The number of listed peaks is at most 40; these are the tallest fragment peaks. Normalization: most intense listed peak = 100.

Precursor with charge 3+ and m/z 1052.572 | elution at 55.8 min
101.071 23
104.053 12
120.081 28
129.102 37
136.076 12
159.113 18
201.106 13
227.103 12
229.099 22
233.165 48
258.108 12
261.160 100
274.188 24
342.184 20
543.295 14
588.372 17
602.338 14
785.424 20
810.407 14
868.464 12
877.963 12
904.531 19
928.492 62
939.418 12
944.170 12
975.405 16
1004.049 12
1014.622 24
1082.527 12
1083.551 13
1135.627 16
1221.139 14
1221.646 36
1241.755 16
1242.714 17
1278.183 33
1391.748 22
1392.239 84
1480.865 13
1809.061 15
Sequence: IFIPMLGDDSASTPEVQLNLAELIAKEIK
Confidence: probable, 90%
Mods: none
Elemental formula: C142H235N33O45S
Share of listed intensity explained: 44%
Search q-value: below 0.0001
Source protein: PpiC-type peptidyl-prolyl cis-trans isomerase (Amuc_0289, B2UMS5)
Protein's organism: Akkermansia muciniphila
Order not shown by the fragments: I1-F2, I3-M5, G7-T13, P14-L18, N19-L20, A21-I24, A25-K29
Peaks accounted for:
ion	m/z
y5	588.372
y9	1014.622
y11	1241.755
y16^2	904.531
y23^2	1221.139
b2	261.160
b5	602.338
y1-H2O	129.102
a2	233.165
internal IPM	342.184
Imm-Q	101.071
Imm-M	104.053
Imm-F	120.081
y23^2+i	1221.646

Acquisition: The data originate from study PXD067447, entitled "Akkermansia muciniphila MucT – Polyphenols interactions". The sample comes from Akkermansia muciniphila ATCC BAA-835. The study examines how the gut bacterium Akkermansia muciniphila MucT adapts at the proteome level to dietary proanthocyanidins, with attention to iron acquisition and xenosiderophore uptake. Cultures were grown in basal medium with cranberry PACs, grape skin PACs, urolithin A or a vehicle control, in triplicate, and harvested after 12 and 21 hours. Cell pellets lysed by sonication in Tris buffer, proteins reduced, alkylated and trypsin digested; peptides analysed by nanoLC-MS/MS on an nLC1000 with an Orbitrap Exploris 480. Sample details: strain: MucT (ATCC BAA-835); material: cells; medium: basal medium; treatment: vehicle control; time: 12 h. The sample was digested using trypsin. Note that the data were acquired on Orbitrap Exploris 480 with HCD fragmentation.